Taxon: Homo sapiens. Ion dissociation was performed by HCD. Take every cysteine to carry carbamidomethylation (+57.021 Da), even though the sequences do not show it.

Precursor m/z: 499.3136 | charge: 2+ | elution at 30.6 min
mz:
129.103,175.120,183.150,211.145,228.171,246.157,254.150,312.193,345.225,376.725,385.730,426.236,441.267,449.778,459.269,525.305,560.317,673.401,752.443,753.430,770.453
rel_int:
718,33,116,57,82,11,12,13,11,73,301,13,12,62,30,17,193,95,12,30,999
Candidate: VKPLTNVAR
Estimated confidence: 0.99
Mods: none
Chemical formula: C44H80N14O12
Mass error: +4.6 ppm
Cleavages seen: 8 of 8
Source protein: Bone morphogenetic protein 15 (BMP15, O95972)
Location: 98-106
Taxon: Homo sapiens
Precursor neutral mass: 996.613 Da
Residues whose order the peaks leave open: none
Annotation: y1 175.12, b2-NH3 211.15, b2 228.17, y2 246.16, internal-PLT 312.19, y3 345.23, y7-H2O++ 376.73, y7++ 385.73, internal-PLTN 426.24, y8-NH3++ 441.27, y8++ 449.78, y4 459.27, internal-PLTNV 525.31, y5 560.32, y6 673.40, y7-H2O 752.44, y7-NH3 753.43, y7 770.45